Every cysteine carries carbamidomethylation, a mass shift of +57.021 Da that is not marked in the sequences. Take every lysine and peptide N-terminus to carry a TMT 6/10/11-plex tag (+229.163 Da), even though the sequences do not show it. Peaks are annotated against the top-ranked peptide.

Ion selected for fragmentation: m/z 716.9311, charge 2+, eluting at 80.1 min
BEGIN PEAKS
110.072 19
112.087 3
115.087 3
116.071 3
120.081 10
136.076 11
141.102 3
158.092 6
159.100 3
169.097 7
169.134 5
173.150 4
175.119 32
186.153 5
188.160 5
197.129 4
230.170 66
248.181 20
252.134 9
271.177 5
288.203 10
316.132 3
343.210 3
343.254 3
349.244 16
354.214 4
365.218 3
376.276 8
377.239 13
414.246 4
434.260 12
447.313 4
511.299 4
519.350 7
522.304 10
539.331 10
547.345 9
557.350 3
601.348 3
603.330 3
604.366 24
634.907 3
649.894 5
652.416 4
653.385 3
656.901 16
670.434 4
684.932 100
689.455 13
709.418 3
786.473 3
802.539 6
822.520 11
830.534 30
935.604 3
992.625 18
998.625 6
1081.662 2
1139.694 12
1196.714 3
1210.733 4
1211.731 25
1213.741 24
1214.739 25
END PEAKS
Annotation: y1+ +R 175.119, y2+ +I 288.203, y5+ +PAM[Oxidation] 603.330, b1+ +F 377.239, b2+ +G 434.260, b3+ +L 547.345, b4+ +G 604.366, b6+ +LL 830.534, b8+ +PA 998.625, y1-NH3+ 158.092, y2-NH3+ 271.177, y5-CH4SO+ 539.331, y6-CH4SO+ 652.416, y8-CH4SO+ 822.520, y9-CH4SO+ 935.604, y10-CH4SO+ 992.625, b9-CH4SO+ 1081.662, a1+ 349.244, a3+ 519.350, a6+ 802.539, parent-CH4SO++ 684.932, internal PAM[Oxidation] 316.132, R-NH3 immonium 112.087, F immonium 120.081, whole tag 230.170
First choice: FGLGLLPAM[Oxidation]IR
Probability: 99%
Molecular formula: C64[13C]4H114N15[15N]O15S; Share of listed intensity explained: 58%; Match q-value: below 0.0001; Measured neutral mass: 1431.848 Da; Residues the ladder does not order: P7-A8

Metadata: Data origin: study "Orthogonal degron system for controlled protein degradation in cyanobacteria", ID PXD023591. The specimen is from Synechococcus elongatus PCC 7942 = FACHB-805. The sample: strain: PCC 7942; method: TMT labelling, nanoLC-MS/MS Q Exactive HF-X, HCD DDA; mixed conditions: uninduced, 2 h induced, 4 h induced degron system (3 replicates each). enzyme=trypsin.